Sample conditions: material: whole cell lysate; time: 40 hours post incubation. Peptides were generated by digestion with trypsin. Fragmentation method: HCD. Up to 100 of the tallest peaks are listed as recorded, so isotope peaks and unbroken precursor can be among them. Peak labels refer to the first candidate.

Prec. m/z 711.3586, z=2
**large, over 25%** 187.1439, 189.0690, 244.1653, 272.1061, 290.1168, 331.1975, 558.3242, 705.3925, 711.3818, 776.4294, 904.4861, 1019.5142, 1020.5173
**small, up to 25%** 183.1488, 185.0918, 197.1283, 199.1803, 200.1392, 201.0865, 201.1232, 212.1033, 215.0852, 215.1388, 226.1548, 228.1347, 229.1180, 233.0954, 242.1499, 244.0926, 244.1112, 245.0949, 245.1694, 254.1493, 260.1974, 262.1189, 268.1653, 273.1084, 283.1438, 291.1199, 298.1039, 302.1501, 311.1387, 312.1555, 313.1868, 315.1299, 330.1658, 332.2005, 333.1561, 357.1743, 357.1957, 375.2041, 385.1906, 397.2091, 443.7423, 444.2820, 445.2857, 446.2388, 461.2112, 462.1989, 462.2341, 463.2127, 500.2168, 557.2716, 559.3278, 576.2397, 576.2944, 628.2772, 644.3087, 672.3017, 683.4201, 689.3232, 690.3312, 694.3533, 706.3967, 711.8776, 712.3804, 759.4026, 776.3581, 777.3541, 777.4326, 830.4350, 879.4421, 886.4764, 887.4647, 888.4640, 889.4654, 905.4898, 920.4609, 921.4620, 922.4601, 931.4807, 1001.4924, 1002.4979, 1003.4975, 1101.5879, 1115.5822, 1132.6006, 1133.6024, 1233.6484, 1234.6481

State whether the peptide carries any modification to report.
No, none to report.

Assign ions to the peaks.
244.17: y2 +PK
331.20: y3 +S
444.28: y4 +I
558.32: y5 +N
705.39: y6 +F
776.43: y7 +A
904.49: y8 +Q
1019.51: y9 +D
1132.60: y10 +L
1233.65: y11 +T
189.07: b2 +GM
290.12: b3 +T
226.15: y2-H2O
313.19: y3-H2O
759.40: y7-NH3
886.48: y8-H2O
887.46: y8-NH3
443.74: y8-H2O 2+
1115.58: y10-NH3
272.11: b3-H2O
385.19: b4-H2O
500.22: b5-H2O
628.28: b6-H2O
262.12: a3
185.09: int SP
187.14: int TL-CO
197.13: int TL-H2O
200.14: int NI-CO
201.12: int IS
215.09: int MT-H2O
215.14: int TL
228.13: int NI
229.12: int LD
233.10: int MT
244.09: int DQ
312.16: int TLD-H2O
315.13: int DQA
330.17: int TLD
333.16: int AFN
357.17: int LDQ
375.20: int FNI
446.24: int AFNI
461.21: int QAFN
462.20: int DQAF
462.23: int FNIS
245.17: y2 13C
273.11: b3-H2O 13C
291.12: b3 13C
332.20: y3 13C
445.29: y4 13C
559.33: y5 13C
706.40: y6 13C
777.43: y7 13C
888.46: y8-NH3 13C
889.47: y8-NH3 13C2
905.49: y8 13C
1020.52: y9 13C
1133.60: y10 13C
1234.65: y11 13C

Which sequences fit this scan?
- GMTLDQAFNISPK (high, 99%)

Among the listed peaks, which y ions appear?
y2, y3, y4, y5, y6, y7, y8, y9, y10 and y11.

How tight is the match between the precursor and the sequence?
Calculated m/z 711.3583 implies an error of +0.4 ppm.